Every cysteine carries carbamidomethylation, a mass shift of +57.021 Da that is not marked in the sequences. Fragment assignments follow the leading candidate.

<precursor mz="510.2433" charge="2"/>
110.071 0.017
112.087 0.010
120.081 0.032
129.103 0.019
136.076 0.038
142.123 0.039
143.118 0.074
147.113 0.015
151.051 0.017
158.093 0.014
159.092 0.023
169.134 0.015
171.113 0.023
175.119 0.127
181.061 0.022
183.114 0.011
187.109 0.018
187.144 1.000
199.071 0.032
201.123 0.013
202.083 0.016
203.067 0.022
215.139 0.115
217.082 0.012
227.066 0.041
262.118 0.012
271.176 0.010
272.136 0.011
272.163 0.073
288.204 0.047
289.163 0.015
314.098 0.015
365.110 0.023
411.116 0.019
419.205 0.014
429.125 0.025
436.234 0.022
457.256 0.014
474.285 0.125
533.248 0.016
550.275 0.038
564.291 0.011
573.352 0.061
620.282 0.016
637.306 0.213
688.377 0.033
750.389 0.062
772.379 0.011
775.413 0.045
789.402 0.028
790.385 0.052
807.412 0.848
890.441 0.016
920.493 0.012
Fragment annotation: 112.087 (imm R-NH3), 158.093 (y1-NH3), 159.092 (imm W), 175.119 (y1), 217.082 (a2), 227.066 (b2-H2O), 271.176 (y2-NH3), 288.204 (y2), 314.098 (b3-H2O), 429.125 (b4-H2O), 457.256 (y3-NH3), 474.285 (y3), 573.352 (y4), 688.377 (y5), 775.413 (y6), 890.441 (y7)
Top hit: EDSDVWLR
Estimated confidence: high, 99%
Mods: none; Formula: C44H66N12O16; Calculated monoisotopic mass: 1018.4720 Da; Share of listed intensity explained: 17%; Bond coverage: 7 of 7; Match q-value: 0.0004; Organism: Bombyx mori; Neutral mass: 1018.472 Da

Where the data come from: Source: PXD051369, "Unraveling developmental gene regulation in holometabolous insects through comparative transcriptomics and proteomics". Derived from Bombyx mori. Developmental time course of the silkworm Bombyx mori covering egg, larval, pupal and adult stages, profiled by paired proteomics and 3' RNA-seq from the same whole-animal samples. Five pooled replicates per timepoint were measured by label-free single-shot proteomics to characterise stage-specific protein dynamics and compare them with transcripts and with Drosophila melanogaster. Conditions of this sample: material: whole animal; time: egg, freshly laid (white); stage: egg. Cleaved with trypsin. Note that the data were acquired on Orbitrap Exploris 480 with HCD fragmentation.